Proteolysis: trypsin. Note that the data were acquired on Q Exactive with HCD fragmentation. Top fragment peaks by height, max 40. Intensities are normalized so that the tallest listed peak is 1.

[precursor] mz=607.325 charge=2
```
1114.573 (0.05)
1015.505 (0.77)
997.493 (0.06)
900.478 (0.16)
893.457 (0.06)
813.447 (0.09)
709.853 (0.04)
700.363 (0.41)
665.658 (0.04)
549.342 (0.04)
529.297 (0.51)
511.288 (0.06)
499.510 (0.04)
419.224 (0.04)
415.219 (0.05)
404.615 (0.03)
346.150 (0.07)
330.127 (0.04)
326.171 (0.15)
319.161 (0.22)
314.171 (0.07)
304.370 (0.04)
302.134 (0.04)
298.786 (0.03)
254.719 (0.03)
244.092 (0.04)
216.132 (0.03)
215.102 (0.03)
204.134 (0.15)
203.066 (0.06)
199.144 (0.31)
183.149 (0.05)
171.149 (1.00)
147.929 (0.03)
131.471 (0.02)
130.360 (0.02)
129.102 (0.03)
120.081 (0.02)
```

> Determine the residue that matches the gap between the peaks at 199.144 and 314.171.
A residue mass of 115.027, that of aspartate (D), matches the observed gap of 115.027.

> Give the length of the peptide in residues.
12 residues long.

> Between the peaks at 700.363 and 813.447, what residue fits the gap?
Between the peaks lies a gap of 113.084, matching leucine or isoleucine (L/I), for which the residue mass is 113.084.

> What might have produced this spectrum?
VVDSLGNPIDGK
Confidence: almost certain, 99%

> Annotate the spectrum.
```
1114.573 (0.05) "y11"
1015.505 (0.77) "y10"
997.493 (0.06) "y10-H2O"
900.478 (0.16) "y9"
893.457 (0.06) "?"
813.447 (0.09) "y8"
709.853 (0.04) "?"
700.363 (0.41) "y7"
665.658 (0.04) "?"
549.342 (0.04) "?"
529.297 (0.51) "y5"
511.288 (0.06) "y5-H2O"
499.510 (0.04) "?"
419.224 (0.04) "?"
415.219 (0.05) "y4-NH3"
404.615 (0.03) "?"
346.150 (0.07) "?"
330.127 (0.04) "?"
326.171 (0.15) "internal PID"
319.161 (0.22) "y3"
314.171 (0.07) "b3"
304.370 (0.04) "?"
302.134 (0.04) "y3-NH3"
298.786 (0.03) "?"
254.719 (0.03) "?"
244.092 (0.04) "?"
216.132 (0.03) "?"
215.102 (0.03) "internal VD"
204.134 (0.15) "y2"
203.066 (0.06) "internal DS"
199.144 (0.31) "b2"
183.149 (0.05) "?"
171.149 (1.00) "a2"
147.929 (0.03) "?"
131.471 (0.02) "?"
130.360 (0.02) "?"
129.102 (0.03) "y1-H2O"
120.081 (0.02) "?"
```

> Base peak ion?
The ion at m/z 171.149 is a2, corresponding to the first 2 residues (VV), charge 1+, minus CO.